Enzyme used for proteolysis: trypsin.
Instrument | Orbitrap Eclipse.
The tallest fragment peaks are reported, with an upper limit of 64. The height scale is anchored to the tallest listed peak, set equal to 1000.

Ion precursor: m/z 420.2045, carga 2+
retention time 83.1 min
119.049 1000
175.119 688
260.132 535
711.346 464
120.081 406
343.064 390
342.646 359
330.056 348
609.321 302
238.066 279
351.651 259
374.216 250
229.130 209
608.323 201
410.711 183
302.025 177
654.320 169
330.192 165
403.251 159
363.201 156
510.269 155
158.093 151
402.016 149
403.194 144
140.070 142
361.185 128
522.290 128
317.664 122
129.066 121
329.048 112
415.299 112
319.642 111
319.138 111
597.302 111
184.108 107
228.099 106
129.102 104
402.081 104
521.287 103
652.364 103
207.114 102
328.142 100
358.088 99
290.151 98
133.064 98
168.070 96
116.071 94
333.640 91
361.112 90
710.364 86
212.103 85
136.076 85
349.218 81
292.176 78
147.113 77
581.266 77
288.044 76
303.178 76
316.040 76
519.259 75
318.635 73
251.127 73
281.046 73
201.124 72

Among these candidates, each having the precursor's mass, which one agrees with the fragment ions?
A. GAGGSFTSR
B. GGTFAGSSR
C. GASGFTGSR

Pick A, GAGGSFTSR. Count of matched b and y ions: 7 for A, 1 for B and 3 for C.

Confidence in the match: firm, 99%
Fragment ions: 175.119 [y1], 363.201 [y3], 510.269 [y4], 597.302 [y5], 654.320 [y6], 711.346 [y7], 129.066 [b2], 290.151 [y5-H2O++], 158.093 [a3], 120.081 [imm. F]